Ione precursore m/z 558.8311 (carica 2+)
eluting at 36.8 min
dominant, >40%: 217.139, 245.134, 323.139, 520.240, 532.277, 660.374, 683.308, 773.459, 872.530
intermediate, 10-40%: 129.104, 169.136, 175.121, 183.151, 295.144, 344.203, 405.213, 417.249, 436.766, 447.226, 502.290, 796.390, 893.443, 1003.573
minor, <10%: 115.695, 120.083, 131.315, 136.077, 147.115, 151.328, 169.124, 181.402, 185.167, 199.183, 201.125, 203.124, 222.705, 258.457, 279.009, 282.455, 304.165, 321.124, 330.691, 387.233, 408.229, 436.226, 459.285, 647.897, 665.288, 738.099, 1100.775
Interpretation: IMVIKDIER - 99%
PTMs: none; Molecular formula: C49H89N13O14S; Monoisotopic mass: 1115.6373 Da; Precursor mass error: +9.3 ppm; Matched intensity: 56%; Cleavages seen: 8 of 8; From protein: T-complex protein 1 subunit delta (CCT4, P50991); Residues: 322-330; Species: Homo sapiens
Fragment assignments: 175.121 = y1, 304.165 = y2, 417.249 = y3, 532.277 = y4, 660.374 = y5, 330.691 = y5^2+, 773.459 = y6, 387.233 = y6^2+, 872.530 = y7, 436.766 = y7^2+, 1003.573 = y8, 502.290 = y8^2+, 245.134 = b2, 344.203 = b3, 217.139 = a2

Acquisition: Taxonomy: Homo sapiens. Protease for the digest: trypsin. How were the ions fragmented? By HCD.